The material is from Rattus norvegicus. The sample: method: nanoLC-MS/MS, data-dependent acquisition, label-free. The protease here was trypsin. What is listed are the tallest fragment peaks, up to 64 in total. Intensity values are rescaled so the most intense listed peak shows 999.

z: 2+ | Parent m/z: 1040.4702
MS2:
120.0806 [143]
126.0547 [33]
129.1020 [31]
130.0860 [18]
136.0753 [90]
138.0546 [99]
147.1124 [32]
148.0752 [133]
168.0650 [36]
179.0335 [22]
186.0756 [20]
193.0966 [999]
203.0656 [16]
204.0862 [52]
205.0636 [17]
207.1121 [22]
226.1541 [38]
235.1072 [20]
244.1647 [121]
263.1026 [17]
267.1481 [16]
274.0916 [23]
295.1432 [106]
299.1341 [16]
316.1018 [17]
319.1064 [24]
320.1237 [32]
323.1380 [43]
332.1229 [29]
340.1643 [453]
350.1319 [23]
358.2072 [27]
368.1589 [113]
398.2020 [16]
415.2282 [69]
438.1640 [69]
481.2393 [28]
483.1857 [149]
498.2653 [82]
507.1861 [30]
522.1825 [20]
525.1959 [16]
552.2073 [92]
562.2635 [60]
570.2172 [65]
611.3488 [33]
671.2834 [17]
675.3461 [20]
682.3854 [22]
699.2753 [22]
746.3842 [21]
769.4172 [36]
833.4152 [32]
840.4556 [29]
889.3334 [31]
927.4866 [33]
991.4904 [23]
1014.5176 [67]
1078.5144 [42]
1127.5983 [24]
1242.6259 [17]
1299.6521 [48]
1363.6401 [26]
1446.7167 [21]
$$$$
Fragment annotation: 120.0806 [immonium F]; 129.1020 [y1-H2O]; 130.0860 [y1-NH3]; 136.0753 [immonium Y]; 147.1124 [y1]; 193.0966 [a1]; 203.0656 [internal-DS]; 205.0636 [internal-M[+15.9949]G]; 207.1121 [internal-SF-CO]; 226.1541 [y2-H2O]; 235.1072 [internal-SF]; 244.1647 [y2]; 263.1026 [internal-FD]; 319.1064 [internal-M[+15.9949]GN]; 320.1237 [internal-FGD]; 332.1229 [internal-FDS-H2O]; 340.1643 [a2]; 350.1319 [internal-FDS]; 358.2072 [y3]; 368.1589 [b2]; 398.2020 [y4-NH3]; 415.2282 [y4]; 483.1857 [b3]; 498.2653 [y5-CH4SO]; 552.2073 [b4-H2O]; 562.2635 [y5]; 570.2172 [b4]; 611.3488 [y6-CH4SO]; 675.3461 [y6]; 682.3854 [y7-CH4SO]; 699.2753 [b5-H2O]; 746.3842 [y7]; 769.4172 [y8-CH4SO]; 833.4152 [y8]; 840.4556 [y9-CH4SO]; 889.3334 [b7]; 927.4866 [y10-CH4SO]; 991.4904 [y10]; 1014.5176 [y11-CH4SO]; 1078.5144 [y11]; 1127.5983 [y12-CH4SO]; 1242.6259 [y13-CH4SO]; 1299.6521 [y14-CH4SO]; 1363.6401 [y14]; 1446.7167 [y15-CH4SO]
Sequence: [+57.0215]-YFDSFGDLSSASAIM[+15.9949]GNPK, favoured
Precursor neutral mass: 2078.926 Da